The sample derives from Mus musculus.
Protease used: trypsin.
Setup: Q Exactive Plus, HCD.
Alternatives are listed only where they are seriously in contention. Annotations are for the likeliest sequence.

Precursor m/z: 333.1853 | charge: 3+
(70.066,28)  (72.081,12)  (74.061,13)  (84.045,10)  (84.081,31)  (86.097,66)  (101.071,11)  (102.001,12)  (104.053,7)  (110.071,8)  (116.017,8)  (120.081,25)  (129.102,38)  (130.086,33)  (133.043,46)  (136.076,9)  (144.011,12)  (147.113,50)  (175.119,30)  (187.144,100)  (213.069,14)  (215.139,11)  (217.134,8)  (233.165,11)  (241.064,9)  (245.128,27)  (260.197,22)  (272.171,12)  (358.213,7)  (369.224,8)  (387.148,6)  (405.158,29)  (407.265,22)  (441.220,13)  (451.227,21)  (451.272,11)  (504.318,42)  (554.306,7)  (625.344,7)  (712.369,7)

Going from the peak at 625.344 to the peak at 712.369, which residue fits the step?
Observed difference: 87.025. Matching residue: serine (S). Residue mass: 87.032.

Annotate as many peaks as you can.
{"175.12": "y1 +R", "441.22": "y3 +HE", "554.31": "y4 +L", "625.34": "y5 +A", "712.37": "y6 +S", "215.14": "b2 +TL", "74.06": "a1", "187.14": "a2", "451.23": "internal-ALHE", "84.05": "immonium E-H2O", "86.10": "immonium L/I", "110.07": "immonium H"}

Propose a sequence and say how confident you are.
1) TLASALHER, high